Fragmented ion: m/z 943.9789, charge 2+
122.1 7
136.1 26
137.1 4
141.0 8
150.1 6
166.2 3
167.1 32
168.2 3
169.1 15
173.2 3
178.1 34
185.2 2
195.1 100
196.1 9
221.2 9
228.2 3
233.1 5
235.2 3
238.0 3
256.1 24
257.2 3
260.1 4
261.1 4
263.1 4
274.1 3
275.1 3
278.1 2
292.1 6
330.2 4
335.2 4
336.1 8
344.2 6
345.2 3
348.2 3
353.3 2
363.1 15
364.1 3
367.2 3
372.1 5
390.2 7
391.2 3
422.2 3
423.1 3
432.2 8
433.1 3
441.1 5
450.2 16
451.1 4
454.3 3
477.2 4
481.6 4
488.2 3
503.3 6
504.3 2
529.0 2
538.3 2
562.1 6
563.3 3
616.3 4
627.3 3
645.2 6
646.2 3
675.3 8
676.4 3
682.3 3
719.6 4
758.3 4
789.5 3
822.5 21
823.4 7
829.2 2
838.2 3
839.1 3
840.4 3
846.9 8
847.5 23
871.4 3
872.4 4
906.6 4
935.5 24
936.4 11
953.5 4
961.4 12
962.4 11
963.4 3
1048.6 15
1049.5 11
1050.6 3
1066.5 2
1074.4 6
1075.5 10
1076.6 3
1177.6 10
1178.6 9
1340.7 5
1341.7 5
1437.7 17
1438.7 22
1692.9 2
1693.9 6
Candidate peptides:
  GHPASPYEIIFLRDSQG (firm)
Modifications: none | Formula: C85H127N23O26 | Calculated mass: 1885.9323 Da | Mass error: +5.8 ppm | Matched intensity: 55% | Cleavages seen: 11 of 16 | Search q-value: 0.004 | Observed mass: 1885.943 Da | Peptide ends: one end was not made by the enzyme
Peak labels: [(136.1, "Imm-Y"), (167.1, "a2"), (178.1, "b2-17"), (195.1, "b2"), (292.1, "b3"), (335.2, "a4"), (363.1, "b4"), (364.1, "b4 isotope"), (422.2, "a5"), (432.2, "b5-18"), (433.1, "b5-18 isotope"), (450.2, "b5"), (451.1, "b5 isotope"), (562.1, "y5"), (563.3, "y5 isotope"), (675.3, "y6"), (676.4, "y6 isotope"), (682.3, "a7"), (719.6, "y12^2+"), (822.5, "y7"), (823.4, "y7 isotope"), (846.9, "y15^2+"), (935.5, "y8"), (936.4, "y8 isotope"), (1048.6, "y9"), (1049.5, "y9 isotope"), (1177.6, "y10"), (1178.6, "y10 isotope"), (1340.7, "y11"), (1341.7, "y11 isotope"), (1437.7, "y12"), (1692.9, "y15")]

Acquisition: The origin of the sample is Sus scrofa domesticus. Extracellular vesicles isolated by differential ultracentrifugation and 0.22 µm filtration; lysed in 8 M urea, trypsin digested; nano-LC C18 75 min gradient on UltiMate 3000 coupled to Orbitrap Fusion Lumos, positive mode, data-dependent acquisition. Sample conditions: strain: Duroc; material: seminal plasma extracellular vesicles; method: nano-LC C18, Orbitrap Fusion Lumos, positive mode, data-dependent acquisition. For digestion, trypsin was used. MS2 fragmentation method: HCD. Fragment masses are of low resolution, good to about 0.5 m/z.